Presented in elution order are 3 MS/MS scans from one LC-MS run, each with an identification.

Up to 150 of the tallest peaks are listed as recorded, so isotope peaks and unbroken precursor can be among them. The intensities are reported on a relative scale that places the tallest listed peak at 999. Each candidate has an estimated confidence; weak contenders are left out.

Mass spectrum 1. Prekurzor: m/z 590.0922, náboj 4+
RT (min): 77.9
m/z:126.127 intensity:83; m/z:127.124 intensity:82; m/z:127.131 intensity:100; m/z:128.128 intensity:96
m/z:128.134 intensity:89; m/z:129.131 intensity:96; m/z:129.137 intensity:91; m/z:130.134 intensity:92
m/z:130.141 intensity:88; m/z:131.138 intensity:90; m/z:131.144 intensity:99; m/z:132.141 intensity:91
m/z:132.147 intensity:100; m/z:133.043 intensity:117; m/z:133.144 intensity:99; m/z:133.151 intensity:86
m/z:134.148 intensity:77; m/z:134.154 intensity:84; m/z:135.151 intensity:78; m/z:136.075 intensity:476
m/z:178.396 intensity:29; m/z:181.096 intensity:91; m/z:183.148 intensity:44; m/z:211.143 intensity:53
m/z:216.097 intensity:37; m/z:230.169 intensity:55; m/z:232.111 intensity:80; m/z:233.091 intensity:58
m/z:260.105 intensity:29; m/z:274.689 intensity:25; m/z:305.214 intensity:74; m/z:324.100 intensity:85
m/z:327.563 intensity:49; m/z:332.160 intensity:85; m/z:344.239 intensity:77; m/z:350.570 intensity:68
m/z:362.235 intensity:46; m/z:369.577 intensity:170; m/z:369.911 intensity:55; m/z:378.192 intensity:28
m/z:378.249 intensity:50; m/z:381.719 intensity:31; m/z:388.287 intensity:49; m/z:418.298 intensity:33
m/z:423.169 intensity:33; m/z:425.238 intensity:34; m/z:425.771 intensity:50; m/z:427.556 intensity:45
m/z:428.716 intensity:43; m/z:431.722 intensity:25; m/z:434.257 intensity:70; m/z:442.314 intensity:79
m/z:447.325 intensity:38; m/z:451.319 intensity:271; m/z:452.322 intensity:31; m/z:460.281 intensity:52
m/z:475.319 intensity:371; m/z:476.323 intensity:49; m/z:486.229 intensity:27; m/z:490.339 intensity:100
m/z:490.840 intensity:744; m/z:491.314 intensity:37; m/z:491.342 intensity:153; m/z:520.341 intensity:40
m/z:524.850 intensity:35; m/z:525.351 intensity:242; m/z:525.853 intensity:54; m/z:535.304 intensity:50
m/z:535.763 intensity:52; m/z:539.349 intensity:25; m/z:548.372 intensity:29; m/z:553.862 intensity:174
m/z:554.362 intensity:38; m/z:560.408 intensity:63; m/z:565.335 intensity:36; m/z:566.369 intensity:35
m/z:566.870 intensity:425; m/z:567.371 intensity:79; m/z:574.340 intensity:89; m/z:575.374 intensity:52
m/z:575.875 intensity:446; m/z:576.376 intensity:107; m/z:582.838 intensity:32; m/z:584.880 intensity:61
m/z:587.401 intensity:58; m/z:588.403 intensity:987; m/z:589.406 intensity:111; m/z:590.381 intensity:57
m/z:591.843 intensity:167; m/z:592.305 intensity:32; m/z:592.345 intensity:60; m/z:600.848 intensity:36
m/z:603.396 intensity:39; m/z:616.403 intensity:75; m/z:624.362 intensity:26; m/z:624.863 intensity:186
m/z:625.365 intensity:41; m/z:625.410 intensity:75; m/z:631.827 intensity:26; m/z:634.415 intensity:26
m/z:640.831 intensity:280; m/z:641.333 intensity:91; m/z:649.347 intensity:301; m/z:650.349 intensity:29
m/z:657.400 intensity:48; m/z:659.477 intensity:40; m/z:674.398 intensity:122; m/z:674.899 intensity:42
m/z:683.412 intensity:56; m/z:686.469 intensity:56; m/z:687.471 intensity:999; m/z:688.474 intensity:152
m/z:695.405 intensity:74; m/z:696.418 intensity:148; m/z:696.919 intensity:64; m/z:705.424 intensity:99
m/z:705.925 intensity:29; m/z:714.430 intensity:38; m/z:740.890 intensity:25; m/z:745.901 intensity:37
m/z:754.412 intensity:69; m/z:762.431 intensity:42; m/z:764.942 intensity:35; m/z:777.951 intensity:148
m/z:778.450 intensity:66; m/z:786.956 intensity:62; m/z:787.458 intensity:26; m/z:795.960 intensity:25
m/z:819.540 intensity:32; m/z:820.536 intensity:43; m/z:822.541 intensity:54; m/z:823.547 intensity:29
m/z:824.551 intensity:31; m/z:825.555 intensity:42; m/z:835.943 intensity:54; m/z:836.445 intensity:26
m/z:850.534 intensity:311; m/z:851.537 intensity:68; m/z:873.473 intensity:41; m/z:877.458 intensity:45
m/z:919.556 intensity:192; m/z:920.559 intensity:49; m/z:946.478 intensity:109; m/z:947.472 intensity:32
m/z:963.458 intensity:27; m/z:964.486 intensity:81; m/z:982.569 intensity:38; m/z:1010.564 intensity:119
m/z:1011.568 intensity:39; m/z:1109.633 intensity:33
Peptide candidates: {"[TMTpro]-GLIVYC[Carbamidomethyl]VTS[Phospho]PK[TMTpro]K[TMTpro]": "99%"}
Fragment annotation: 126.127 is reporter ion, 127.124 is reporter ion, 127.131 is reporter ion, 128.128 is reporter ion, 128.134 is reporter ion, 129.131 is reporter ion, 129.137 is reporter ion, 130.134 is reporter ion, 130.141 is reporter ion, 131.138 is reporter ion, 131.144 is reporter ion, 132.141 is reporter ion, 132.147 is reporter ion, 133.043 is imm C(cam), 133.144 is reporter ion, 133.151 is reporter ion, 134.148 is reporter ion, 134.154 is reporter ion, 135.151 is reporter ion, 136.075 is imm Y, 232.111 is int. C[Carbamidomethyl]V-CO, 260.105 is int. C[Carbamidomethyl]V, 305.214 is tag ion, 324.100 is int. YC[Carbamidomethyl], 327.563 is y(3)+++, 362.235 is b(1), 423.169 is int. VYC[Carbamidomethyl], 442.314 is y(2)++, 447.325 is a(2), 451.319 is y(1), 452.322 is y(1) iso1, 475.319 is b(2), 476.323 is b(2) iso1, 490.840 is y(3)++, 491.342 is y(3)++ iso1, 525.351 is y(4)-H3PO4++, 525.853 is y(4)-H3PO4++ iso1, 560.408 is a(3), 565.335 is y(4)-H2O++, 574.340 is y(4)++, 575.875 is y(5)-H3PO4++, 576.376 is y(5)-H3PO4++ iso1, 588.403 is b(3), 589.406 is b(3) iso1, 624.863 is y(5)++, 625.365 is y(5)++ iso1, 625.410 is y(6)-H3PO4++, 659.477 is a(4), 674.398 is y(6)++, 674.899 is y(6)++ iso1, 687.471 is b(4), 688.474 is b(4) iso1, 705.424 is y(7)-H3PO4++, 705.925 is y(7)-H3PO4++ iso1, 745.901 is y(7)-NH3++, 754.412 is y(7)++, 786.956 is y(8)-H3PO4++, 787.458 is y(8)-H3PO4++ iso1, 822.541 is a(5), 823.547 is a(5) iso1, 824.551 is a(5) iso2, 835.943 is y(8)++, 836.445 is y(8)++ iso1, 850.534 is b(5), 851.537 is b(5) iso1, 982.569 is a(6), 1010.564 is b(6), 1011.568 is b(6) iso1, 1109.633 is b(7)

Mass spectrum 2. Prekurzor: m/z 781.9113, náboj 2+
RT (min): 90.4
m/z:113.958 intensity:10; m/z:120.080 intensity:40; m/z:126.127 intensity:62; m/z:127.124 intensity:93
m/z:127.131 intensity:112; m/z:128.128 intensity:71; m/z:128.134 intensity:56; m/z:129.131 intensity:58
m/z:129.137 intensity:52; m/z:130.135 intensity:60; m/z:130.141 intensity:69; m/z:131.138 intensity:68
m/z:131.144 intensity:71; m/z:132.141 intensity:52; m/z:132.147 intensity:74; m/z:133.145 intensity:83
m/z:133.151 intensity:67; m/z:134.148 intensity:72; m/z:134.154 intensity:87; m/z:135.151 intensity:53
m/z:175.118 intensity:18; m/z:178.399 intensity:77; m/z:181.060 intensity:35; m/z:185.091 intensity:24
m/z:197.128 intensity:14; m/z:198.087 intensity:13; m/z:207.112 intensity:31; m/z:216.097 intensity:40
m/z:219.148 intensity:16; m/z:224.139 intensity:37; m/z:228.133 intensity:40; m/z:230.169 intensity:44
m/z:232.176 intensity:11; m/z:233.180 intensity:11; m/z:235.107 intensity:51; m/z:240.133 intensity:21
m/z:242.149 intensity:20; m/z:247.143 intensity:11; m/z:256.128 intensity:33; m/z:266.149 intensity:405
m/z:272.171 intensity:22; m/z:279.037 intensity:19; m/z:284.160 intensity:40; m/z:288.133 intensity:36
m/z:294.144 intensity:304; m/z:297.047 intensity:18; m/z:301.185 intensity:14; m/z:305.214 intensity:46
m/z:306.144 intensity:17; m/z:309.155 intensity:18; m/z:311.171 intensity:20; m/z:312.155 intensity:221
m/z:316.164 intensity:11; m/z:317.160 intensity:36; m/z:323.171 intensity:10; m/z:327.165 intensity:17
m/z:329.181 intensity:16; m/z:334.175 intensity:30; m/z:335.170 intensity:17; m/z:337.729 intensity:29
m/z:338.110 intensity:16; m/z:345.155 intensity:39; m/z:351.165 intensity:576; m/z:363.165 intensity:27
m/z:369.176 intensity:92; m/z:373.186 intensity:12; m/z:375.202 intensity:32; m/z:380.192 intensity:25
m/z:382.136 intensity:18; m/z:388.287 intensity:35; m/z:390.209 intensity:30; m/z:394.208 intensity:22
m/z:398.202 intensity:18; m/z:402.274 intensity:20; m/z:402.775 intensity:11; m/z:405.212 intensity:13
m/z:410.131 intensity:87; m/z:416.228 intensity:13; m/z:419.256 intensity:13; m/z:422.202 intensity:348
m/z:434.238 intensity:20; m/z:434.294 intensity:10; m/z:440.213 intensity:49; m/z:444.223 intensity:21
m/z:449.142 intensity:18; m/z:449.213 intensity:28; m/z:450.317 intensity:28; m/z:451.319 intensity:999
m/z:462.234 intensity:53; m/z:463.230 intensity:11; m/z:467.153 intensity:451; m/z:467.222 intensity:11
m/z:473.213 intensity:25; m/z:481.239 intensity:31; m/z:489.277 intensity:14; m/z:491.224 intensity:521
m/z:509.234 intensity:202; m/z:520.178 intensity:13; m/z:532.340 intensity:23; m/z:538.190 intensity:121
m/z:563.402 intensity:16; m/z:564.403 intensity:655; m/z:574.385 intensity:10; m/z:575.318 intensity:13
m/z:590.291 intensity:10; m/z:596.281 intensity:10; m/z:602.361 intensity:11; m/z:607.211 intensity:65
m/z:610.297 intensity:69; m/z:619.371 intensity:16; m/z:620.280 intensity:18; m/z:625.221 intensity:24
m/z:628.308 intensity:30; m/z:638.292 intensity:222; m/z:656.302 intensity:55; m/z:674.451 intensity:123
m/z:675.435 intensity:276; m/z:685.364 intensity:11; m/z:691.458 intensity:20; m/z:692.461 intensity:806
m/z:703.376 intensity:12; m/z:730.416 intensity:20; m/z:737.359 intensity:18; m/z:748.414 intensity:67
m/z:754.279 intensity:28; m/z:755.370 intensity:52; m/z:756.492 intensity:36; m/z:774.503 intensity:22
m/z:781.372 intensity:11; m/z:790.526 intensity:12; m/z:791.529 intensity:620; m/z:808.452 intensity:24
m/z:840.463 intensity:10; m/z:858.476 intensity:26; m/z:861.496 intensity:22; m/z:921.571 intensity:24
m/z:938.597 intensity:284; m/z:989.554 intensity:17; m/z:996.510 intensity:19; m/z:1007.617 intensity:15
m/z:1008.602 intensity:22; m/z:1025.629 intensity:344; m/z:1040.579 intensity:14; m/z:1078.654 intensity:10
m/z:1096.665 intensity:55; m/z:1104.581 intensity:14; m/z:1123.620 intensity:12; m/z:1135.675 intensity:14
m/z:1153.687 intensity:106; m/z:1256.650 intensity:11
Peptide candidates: {"[Acetyl]-SS[Phospho]LGASFVQIK[TMTpro]": "90%", "[Acetyl]-S[Phospho]SLGASFVQIK[TMTpro]": "5%"}
Fragment annotation, taking the likeliest candidate: 120.080 is imm F, 126.127 is reporter ion, 127.124 is reporter ion, 127.131 is reporter ion, 128.128 is reporter ion, 128.134 is reporter ion, 129.131 is reporter ion, 129.137 is reporter ion, 130.135 is reporter ion, 130.141 is reporter ion, 131.138 is reporter ion, 131.144 is reporter ion, 132.141 is reporter ion, 132.147 is reporter ion, 133.145 is reporter ion, 133.151 is reporter ion, 134.148 is reporter ion, 134.154 is reporter ion, 135.151 is reporter ion, 198.087 is int. GAS-H2O, 207.112 is int. SF-CO, 216.097 is int. GAS, 219.148 is int. FV-CO, 228.133 is int. VQ, 235.107 is int. SF, 242.149 is int. QI, 247.143 is int. FV, 279.037 is b(2)-H2O, 288.133 is int. ASF-H2O, 297.047 is b(2), 305.214 is tag ion, 306.144 is int. ASF, 312.155 is b(3)-H3PO4, 316.164 is int. SFV-H2O, 329.181 is int. LGAS, 334.175 is int. SFV, 338.110 is int. S[Phospho]LG, 363.165 is int. GASF, 369.176 is b(4)-H3PO4, 375.202 is int. FVQ, 382.136 is a(3), 405.212 is int. ASFV, 410.131 is b(3), 434.294 is y(1)-NH3, 440.213 is b(5)-H3PO4, 449.142 is b(4)-H2O, 451.319 is y(1), 462.234 is int. SFVQ, 467.153 is b(4), 520.178 is b(5)-H2O, 538.190 is b(5), 564.403 is y(2), 607.211 is b(6)-H2O, 625.221 is b(6), 674.451 is y(3)-H2O, 675.435 is y(3)-NH3, 692.461 is y(3), 754.279 is b(7)-H2O, 774.503 is y(4)-NH3, 791.529 is y(4), 921.571 is y(5)-NH3, 938.597 is y(5), 1007.617 is y(6)-H2O, 1008.602 is y(6)-NH3, 1025.629 is y(6), 1078.654 is y(7)-H2O, 1096.665 is y(7), 1135.675 is y(8)-H2O, 1153.687 is y(8)

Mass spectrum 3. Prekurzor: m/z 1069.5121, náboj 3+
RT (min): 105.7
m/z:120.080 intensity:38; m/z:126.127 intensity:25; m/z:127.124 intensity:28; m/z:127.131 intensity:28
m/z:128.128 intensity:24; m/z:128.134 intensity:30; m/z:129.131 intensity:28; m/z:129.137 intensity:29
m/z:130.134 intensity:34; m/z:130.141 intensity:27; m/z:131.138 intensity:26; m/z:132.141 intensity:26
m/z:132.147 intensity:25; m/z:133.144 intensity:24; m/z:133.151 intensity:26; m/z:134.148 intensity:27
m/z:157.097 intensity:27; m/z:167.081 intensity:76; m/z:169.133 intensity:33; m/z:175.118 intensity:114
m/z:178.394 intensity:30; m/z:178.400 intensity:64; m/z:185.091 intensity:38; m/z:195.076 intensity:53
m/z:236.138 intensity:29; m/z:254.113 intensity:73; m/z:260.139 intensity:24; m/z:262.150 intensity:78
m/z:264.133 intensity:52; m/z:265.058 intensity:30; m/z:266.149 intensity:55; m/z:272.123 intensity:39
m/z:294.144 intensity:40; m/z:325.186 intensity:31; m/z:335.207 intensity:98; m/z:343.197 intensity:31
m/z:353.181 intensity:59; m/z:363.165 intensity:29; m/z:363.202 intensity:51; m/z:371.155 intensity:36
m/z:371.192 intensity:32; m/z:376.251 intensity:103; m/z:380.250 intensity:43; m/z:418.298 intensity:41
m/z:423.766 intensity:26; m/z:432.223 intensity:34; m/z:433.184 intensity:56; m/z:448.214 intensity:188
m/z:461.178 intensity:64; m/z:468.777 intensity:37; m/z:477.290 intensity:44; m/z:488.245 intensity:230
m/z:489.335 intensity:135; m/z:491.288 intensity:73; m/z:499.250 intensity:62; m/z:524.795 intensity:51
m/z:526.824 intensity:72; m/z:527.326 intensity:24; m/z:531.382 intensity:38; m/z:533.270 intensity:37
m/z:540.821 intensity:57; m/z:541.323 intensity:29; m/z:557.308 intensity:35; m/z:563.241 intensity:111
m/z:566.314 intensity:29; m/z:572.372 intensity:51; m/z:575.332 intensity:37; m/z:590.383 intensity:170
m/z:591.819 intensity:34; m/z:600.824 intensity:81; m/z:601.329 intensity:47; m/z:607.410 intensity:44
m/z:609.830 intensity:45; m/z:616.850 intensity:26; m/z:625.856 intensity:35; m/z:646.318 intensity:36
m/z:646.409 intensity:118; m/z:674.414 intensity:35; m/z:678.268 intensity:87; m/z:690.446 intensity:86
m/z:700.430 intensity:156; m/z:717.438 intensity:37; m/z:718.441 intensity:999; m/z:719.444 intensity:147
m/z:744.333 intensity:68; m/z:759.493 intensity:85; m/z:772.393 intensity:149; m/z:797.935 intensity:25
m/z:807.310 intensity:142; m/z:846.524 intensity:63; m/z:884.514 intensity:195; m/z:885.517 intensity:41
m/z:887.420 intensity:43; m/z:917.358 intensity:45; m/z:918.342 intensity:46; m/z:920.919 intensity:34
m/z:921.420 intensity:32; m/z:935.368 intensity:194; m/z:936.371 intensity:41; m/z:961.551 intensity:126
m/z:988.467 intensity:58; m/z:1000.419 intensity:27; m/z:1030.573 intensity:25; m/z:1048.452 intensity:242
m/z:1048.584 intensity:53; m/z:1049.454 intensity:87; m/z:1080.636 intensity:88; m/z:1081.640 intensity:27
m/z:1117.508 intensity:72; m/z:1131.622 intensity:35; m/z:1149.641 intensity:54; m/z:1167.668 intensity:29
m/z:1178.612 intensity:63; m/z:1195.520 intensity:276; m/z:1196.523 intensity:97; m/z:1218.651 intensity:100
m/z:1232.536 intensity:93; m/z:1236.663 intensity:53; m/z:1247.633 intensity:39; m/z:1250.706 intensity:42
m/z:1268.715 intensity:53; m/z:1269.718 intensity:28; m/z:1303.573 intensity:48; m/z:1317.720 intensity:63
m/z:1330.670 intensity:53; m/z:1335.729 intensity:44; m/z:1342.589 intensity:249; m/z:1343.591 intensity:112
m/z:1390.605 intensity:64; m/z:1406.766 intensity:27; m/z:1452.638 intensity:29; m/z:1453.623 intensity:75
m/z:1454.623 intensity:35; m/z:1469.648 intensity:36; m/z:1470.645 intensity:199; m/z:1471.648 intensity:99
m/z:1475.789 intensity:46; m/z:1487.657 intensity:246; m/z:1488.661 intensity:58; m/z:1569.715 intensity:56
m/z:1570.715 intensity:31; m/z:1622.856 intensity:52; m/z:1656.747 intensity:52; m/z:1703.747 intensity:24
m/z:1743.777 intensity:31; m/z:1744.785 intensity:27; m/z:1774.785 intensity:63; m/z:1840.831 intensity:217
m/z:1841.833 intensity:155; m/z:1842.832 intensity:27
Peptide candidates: {"[TMTpro]-ALTQPS[Phospho]PVSTPSSVQFFLQEDDSADR": "99%"}
Fragment annotation: 120.080 is imm F, 126.127 is reporter ion, 127.124 is reporter ion, 127.131 is reporter ion, 128.128 is reporter ion, 128.134 is reporter ion, 129.131 is reporter ion, 129.137 is reporter ion, 130.134 is reporter ion, 130.141 is reporter ion, 131.138 is reporter ion, 132.141 is reporter ion, 132.147 is reporter ion, 133.144 is reporter ion, 133.151 is reporter ion, 134.148 is reporter ion, 157.097 is int. PS-CO, 167.081 is int. PS-H2O, 175.118 is y(1), 185.091 is int. PS, 254.113 is int. PSS-H2O, 265.058 is int. PS[Phospho], 272.123 is int. PSS, 325.186 is int. LTQ-H2O, 343.197 is int. LTQ, 353.181 is int. LQE-H2O, 371.192 is int. LQE, 376.251 is b(1), 448.214 is y(4), 461.178 is int. PS[Phospho]PV, 489.335 is b(2), 499.250 is int. PSSVQ, 563.241 is y(5), 572.372 is b(3)-H2O, 590.383 is b(3), 646.318 is int. PSSVQF, 678.268 is y(6), 690.446 is a(4), 700.430 is b(4)-H2O, 718.441 is b(4), 719.444 is b(4) iso1, 807.310 is y(7), 884.514 is b(6)-H3PO4, 885.517 is b(6)-H3PO4 iso1, 917.358 is y(8)-H2O, 918.342 is y(8)-NH3, 920.919 is y(16)++, 921.420 is y(16)++ iso1, 935.368 is y(8), 936.371 is y(8) iso1, 1048.452 is y(9), 1049.454 is y(9) iso1, 1080.636 is b(8)-H3PO4, 1081.640 is b(8)-H3PO4 iso1, 1167.668 is b(9)-H3PO4, 1178.612 is b(8), 1195.520 is y(10), 1196.523 is y(10) iso1, 1247.633 is b(9)-H2O, 1268.715 is b(10)-H3PO4, 1269.718 is b(10)-H3PO4 iso1, 1342.589 is y(11), 1343.591 is y(11) iso1, 1452.638 is y(12)-H2O, 1453.623 is y(12)-NH3, 1454.623 is y(12)-NH3 iso1, 1470.645 is y(12), 1471.648 is y(12) iso1, 1569.715 is y(13), 1570.715 is y(13) iso1, 1656.747 is y(14), 1743.777 is y(15), 1744.785 is y(15) iso1, 1840.831 is y(16), 1841.833 is y(16) iso1, 1842.832 is y(16) iso2

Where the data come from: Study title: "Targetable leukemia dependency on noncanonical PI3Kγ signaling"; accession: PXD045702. Sample origin: Homo sapiens. Protease for the digest: trypsin. Acquisition: HCD on Orbitrap Fusion Lumos.